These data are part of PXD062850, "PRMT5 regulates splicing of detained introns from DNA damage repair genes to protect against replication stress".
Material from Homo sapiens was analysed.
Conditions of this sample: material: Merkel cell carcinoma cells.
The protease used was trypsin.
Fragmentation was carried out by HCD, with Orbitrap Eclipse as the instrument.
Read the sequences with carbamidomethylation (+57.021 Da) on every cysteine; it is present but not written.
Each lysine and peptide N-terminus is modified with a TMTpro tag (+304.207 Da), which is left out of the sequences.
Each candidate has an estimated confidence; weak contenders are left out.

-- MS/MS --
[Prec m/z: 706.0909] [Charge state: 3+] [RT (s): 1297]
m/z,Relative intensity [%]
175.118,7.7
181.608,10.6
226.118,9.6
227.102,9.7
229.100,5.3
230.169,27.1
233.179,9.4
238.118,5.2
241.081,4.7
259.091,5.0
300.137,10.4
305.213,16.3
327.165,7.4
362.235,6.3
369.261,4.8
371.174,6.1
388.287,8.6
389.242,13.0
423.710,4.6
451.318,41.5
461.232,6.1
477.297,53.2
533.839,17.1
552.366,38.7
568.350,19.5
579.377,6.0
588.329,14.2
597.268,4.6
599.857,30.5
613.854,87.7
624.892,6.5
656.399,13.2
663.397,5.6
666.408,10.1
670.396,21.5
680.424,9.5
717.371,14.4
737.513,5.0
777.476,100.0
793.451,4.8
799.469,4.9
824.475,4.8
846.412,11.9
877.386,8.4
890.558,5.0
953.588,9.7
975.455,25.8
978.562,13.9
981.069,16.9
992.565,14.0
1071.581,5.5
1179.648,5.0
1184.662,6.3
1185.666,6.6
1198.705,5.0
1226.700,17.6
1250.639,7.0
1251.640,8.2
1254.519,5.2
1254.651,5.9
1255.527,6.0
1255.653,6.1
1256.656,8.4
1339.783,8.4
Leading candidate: KTDICIPQTK
How sure: high
Modifications: only the fixed ones | Molecular formula: C75[13C]21H165N17[15N]6O26S | Calculated mass: 2115.2543 Da | Explained intensity: 54% | Backbone bonds with an ion: 8 of 9 | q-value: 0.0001 | Source protein: Calmegin (CLGN, O14967) | Measured neutral mass: 2115.251 Da
Fragment assignments:
777.476	y4
613.854	b5^2
477.297	b3^2
451.318	y1
552.366	y2
670.396	b6^2
1226.700	b5
533.839	b4^2
305.213	tag ion
389.242	y4^2
953.588	b3
226.118	internal-PQ
680.424	y3
1339.783	b6
327.165	internal-PQT
371.174	internal-CIP
663.397	y3-NH3
1198.705	a5
890.558	y5
737.513	b1
824.475	b9-H2O^2
369.261	b1^2